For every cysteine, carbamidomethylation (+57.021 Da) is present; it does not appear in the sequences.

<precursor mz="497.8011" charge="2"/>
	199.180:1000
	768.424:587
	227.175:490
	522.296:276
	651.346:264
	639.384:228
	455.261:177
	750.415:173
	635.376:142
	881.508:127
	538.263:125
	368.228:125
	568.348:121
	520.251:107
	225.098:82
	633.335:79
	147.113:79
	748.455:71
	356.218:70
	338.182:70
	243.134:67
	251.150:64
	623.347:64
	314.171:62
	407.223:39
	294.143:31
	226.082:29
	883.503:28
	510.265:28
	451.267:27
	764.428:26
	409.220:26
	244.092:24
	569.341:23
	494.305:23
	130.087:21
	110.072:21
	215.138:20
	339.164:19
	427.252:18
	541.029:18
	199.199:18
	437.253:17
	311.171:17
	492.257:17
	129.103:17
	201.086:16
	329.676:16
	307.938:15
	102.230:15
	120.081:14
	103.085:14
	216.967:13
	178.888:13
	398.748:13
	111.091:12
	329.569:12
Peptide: LLEALSHLV, probability 99%
Chemical formula: C46H79N11O13
Calculated mass: 993.5859 Da
Error: +1.8 ppm
Explained intensity: 68%
Source protein: Secretoglobin family 3A member 2 (SCGB3A2, Q96PL1)
Position in protein: 85-93
Organism: Homo sapiens
Precursor neutral mass: 993.588 Da
Stretches of unproven order: L8-V9
Fragment matches: a2 199.180, y7 768.424, b2 227.175, y6 639.384, y4 455.261, y7-18 750.415, y8 881.508, y3 368.228, y5 568.348, SH internal 225.098, b3 356.218, LSH internal 338.182, LE internal 243.134, HL internal 251.150, LEA internal 314.171, LSHL internal 451.267, b7 764.428, ALSH internal 409.220, imm. H 110.072, LE-28 internal 215.138, b4 427.252, y4-18 437.253, EA internal 201.086

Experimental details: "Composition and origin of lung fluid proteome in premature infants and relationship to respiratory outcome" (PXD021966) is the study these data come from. Sample: Homo sapiens. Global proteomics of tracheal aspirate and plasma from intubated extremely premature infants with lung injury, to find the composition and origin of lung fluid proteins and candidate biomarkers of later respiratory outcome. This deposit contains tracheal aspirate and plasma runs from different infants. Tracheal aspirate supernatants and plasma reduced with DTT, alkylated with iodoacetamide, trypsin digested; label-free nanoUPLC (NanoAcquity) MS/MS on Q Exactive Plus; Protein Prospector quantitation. Experimental condition: material: tracheal aspirate; clinical group: intubated premature infant with lung injury. Enzyme used for proteolysis: trypsin. Fragmentation type: HCD.